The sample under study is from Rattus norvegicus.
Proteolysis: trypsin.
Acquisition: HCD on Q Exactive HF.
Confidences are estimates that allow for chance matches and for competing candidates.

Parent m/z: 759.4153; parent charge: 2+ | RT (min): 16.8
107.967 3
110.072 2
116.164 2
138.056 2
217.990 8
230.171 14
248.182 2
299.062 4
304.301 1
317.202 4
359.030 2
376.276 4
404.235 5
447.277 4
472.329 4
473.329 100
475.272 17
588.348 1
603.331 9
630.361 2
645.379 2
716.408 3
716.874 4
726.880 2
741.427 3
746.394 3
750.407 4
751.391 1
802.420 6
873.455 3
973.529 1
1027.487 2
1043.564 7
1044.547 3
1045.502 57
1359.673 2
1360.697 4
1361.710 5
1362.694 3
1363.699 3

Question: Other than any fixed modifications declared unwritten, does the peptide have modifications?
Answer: Yes. Reportable: a TMT 6/10/11-plex tag on the N-terminus and a TMT 6/10/11-plex tag on K11.

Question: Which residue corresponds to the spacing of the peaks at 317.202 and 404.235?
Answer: That is a gap of 87.033, so it matches serine (S) (residue mass 87.032).

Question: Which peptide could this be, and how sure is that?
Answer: [TMT6plex]-SSAPTEAGDPK[TMT6plex] - 0.99

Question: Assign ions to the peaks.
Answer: 230.171 is whole tag; 317.202 is b1; 376.276 is y1; 404.235 is b2; 447.277 is a3; 473.329 is y2; 475.272 is b3; 588.348 is y3; 645.379 is y4; 716.408 is y5; 750.407 is precursor-H2O++; 802.420 is b6; 873.455 is b7; 1027.487 is b9-H2O; 1043.564 is y8; 1045.502 is b9

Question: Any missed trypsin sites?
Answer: Zero.

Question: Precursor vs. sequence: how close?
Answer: A theoretical m/z of 759.4142 puts the error at +1.4 ppm.

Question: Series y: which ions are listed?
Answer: y1, y2, y3, y4, y5 and y8.

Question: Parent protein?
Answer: Ccdc186 (Ccdc186, A0ABZ3NNW6), residues 147 to 157; number of other genes with the same peptide: 1.